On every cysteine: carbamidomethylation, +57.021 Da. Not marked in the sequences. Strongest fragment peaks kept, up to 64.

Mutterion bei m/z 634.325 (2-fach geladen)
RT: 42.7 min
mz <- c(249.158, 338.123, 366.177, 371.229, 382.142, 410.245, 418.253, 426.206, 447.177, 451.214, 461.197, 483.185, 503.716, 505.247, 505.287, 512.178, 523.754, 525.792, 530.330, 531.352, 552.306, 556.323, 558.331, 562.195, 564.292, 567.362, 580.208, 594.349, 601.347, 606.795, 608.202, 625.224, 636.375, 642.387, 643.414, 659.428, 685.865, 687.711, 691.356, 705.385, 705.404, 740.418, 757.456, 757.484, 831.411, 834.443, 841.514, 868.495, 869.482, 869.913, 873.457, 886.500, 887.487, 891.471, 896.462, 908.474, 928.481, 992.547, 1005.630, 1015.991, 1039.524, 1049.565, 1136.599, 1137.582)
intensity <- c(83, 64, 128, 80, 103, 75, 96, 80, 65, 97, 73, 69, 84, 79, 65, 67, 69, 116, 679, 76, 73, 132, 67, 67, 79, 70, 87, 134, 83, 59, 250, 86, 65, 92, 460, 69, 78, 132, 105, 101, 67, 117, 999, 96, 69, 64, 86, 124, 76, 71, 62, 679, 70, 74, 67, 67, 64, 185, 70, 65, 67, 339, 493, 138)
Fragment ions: 382.14 = b3; 530.33 = y4; 608.20 = b5-NH3; 625.22 = b5; 643.41 = y5; 757.46 = y6; 868.50 = y7-H2O; 869.48 = y7-NH3; 886.50 = y7; 1049.57 = y8; 1136.60 = y9
Peptide: MSYENILLER [secure, 99%]
Modifications: none
Monoisotopic mass: 1266.6278 Da
Backbone bonds with an ion: 6 of 9
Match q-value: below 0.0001
Precursor neutral mass: 1266.635 Da
Stretches of unproven order: L7-R10

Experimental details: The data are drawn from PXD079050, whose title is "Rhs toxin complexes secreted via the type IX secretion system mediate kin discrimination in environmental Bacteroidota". Organism(s): Chryseobacterium nematophagum. The sample: material: culture supernatant (secreted proteins); genotype: wild type; time: overnight culture; extract: TCA precipitation. Digestion enzyme: trypsin. Instrument of acquisition: timsTOF HT.